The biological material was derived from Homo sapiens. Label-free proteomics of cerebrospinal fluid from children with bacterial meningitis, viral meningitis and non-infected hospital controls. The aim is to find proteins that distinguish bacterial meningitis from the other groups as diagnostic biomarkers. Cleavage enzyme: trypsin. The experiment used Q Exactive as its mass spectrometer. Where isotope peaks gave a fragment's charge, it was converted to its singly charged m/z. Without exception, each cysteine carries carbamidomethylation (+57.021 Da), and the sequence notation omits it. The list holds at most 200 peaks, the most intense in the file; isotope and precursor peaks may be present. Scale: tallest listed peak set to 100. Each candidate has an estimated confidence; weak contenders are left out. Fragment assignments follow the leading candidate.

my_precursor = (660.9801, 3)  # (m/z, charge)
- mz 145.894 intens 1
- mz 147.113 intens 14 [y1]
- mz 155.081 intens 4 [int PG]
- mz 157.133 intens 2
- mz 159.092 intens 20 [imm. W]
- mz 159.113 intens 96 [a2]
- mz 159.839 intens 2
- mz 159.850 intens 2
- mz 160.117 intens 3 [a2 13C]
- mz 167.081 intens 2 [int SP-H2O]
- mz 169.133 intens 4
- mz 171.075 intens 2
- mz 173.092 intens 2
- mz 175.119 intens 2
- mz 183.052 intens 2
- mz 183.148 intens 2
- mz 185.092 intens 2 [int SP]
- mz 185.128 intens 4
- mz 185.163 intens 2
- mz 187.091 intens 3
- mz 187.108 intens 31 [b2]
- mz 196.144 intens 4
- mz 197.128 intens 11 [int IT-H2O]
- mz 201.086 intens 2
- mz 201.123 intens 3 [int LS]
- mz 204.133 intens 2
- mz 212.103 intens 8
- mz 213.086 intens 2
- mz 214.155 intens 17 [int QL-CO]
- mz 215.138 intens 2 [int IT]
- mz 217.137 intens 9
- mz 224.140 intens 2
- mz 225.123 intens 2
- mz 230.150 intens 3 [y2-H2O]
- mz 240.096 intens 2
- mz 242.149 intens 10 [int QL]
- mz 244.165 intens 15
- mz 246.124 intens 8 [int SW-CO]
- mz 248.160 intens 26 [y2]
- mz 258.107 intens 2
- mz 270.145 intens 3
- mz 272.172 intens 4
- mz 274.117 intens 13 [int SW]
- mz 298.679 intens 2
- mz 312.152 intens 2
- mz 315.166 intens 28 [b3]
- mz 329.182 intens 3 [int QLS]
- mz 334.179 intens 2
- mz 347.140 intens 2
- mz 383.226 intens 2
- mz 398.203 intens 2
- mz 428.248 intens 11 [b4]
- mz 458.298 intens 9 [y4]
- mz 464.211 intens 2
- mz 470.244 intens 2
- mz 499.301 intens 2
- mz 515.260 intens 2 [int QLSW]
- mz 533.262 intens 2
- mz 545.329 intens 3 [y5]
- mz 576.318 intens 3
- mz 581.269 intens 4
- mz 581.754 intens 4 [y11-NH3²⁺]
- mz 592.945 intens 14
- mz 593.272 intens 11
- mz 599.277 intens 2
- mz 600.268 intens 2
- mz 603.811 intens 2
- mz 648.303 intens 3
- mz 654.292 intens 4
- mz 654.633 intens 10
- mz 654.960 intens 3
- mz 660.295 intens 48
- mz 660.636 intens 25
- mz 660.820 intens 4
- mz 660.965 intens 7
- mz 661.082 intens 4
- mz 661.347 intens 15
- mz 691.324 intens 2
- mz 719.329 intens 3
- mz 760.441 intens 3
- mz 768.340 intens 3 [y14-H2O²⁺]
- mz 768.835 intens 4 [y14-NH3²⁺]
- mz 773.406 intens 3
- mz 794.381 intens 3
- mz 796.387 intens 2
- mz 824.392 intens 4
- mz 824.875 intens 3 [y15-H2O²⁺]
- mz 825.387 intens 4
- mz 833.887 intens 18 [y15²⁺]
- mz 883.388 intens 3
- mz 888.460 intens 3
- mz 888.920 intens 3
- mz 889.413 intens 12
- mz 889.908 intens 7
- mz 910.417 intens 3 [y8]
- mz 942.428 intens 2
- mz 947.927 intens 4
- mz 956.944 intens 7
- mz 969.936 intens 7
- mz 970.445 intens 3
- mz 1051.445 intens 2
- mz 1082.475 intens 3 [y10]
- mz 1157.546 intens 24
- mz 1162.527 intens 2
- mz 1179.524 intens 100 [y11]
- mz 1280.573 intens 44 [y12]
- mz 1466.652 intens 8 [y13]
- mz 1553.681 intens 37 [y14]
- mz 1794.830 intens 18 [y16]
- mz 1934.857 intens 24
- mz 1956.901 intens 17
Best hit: SVQLSWTPGDDNNSPITK with a sodium ion in place of a proton (+21.982 Da) (unlocalised)
Conf.: 0.90
Protein match: Neuronal cell adhesion molecule (NRCAM, Q92823); Residues: 662-679; Species: Homo sapiens